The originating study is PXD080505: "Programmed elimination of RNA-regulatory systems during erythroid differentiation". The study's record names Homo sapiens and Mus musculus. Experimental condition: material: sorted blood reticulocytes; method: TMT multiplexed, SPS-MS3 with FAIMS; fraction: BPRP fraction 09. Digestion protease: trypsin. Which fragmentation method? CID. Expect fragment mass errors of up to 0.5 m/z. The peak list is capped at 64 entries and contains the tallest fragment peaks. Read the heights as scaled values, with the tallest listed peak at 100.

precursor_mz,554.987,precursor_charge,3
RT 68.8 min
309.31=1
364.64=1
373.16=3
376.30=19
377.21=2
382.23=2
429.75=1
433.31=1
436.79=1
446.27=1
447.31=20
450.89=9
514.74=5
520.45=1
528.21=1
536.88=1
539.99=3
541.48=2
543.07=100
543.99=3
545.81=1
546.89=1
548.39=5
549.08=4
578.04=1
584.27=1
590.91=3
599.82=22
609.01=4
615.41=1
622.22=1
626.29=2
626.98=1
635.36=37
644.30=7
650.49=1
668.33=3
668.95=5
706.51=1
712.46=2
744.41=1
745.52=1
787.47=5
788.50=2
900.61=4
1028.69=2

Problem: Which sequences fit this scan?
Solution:
- [TMT6plex]-LWEELQSTAK[TMT6plex] (prob. 99%)

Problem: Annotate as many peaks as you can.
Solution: 373.16 (y5-H2O^2), 376.30 (y1), 377.21 (y1 13C), 447.31 (y2), 450.89 (b5^2), 514.74 (b6^2), 548.39 (y3), 599.82 (b8-H2O^2), 609.01 (b8^2), 635.36 (y4), 644.30 (b9^2), 787.47 (b4), 788.50 (b4 13C), 900.61 (b5)